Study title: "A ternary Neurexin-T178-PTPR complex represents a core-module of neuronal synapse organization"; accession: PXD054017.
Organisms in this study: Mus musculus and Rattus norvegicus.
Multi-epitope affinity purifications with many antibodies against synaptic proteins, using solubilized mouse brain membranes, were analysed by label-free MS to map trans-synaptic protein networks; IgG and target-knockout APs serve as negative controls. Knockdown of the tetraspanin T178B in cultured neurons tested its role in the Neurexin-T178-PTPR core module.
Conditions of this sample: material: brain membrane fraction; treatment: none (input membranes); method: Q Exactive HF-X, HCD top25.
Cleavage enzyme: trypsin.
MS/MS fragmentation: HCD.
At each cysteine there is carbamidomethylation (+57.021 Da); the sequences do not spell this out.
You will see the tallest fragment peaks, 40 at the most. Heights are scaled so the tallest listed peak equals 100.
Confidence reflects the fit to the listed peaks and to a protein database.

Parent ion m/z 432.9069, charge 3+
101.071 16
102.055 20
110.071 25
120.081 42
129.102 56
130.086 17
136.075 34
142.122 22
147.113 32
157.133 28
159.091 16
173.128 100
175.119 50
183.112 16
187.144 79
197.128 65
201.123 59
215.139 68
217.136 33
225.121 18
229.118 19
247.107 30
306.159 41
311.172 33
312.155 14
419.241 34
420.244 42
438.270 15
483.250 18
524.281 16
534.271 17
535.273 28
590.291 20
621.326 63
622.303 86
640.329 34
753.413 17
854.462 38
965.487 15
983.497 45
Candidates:
* ITVETLSDKYK [0.99]
Molecular formula: C58H97N13O20
Calculated monoisotopic mass: 1295.6973 Da
Error: +1.2 ppm
Bond coverage: 7 of 10
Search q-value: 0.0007
Peak identities:
- 102.055: Imm-E
- 129.102: y1-H2O
- 130.086: y1-NH3
- 136.075: Imm-Y
- 147.113: y1
- 173.128: internal TV-CO
- 183.112: internal TV-H2O
- 187.144: a2
- 197.128: b2-H2O
- 201.123: internal TV
- 215.139: b2
- 229.118: internal VE
- 312.155: y5-NH3²⁺
- 438.270: y3
- 483.250: y8-H2O²⁺
- 640.329: y5
- 753.413: y6
- 854.462: y7
- 965.487: y8-H2O
- 983.497: y8